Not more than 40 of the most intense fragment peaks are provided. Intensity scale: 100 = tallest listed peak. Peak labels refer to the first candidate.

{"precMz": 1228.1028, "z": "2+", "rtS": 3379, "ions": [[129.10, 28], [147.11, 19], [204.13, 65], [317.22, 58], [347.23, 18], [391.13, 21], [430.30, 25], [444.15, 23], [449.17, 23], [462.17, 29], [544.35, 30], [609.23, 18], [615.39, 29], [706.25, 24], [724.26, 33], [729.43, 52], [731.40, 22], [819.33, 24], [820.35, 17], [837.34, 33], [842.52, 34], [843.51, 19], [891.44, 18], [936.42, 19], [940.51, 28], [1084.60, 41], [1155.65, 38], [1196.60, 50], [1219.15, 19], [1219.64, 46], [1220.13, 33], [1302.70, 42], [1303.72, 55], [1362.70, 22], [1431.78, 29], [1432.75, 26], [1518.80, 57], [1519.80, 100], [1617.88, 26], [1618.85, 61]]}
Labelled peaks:
y1 +K: 147.11
y2 +G: 204.13
y3 +I: 317.22
y4 +I: 430.30
y5 +N: 544.35
y6 +A: 615.39
y7 +N: 729.43
y8 +L: 842.52
y10 +NQ: 1084.60
y11 +A: 1155.65
y12 +F: 1302.70
y13 +E: 1431.78
y14 +S: 1518.80
y15 +V: 1617.88
b4: 391.13
b5 +A: 462.17
b6 +F: 609.23
b7 +D: 724.26
b8 +I: 837.34
b9 +V: 936.42
y1-H2O: 129.10
b5-H2O: 444.15
b7-H2O: 706.25
b8-H2O: 819.33
internal DAFD: 449.17
y14 isotope: 1519.80
Sequence: GSMDAFDIVSEFANQLNANIIGK as its M+1 isotope, probability 0.90
Elemental formula: C107H168N28O36S; Monoisotopic mass: 2453.1897 Da; Order not fixed by the main ion series: G1-D4, N14-Q15

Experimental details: Species listed for the study: Nitratidesulfovibrio vulgaris str. Hildenborough and Methanococcus maripaludis S2. Experimental condition: treatment: monoculture; material: whole cells; medium: CCMA medium, anaerobic, 37 °C; time: stationary phase. The digesting enzyme was trypsin. Precursors were fragmented using HCD; instrument: Orbitrap Exploris 480.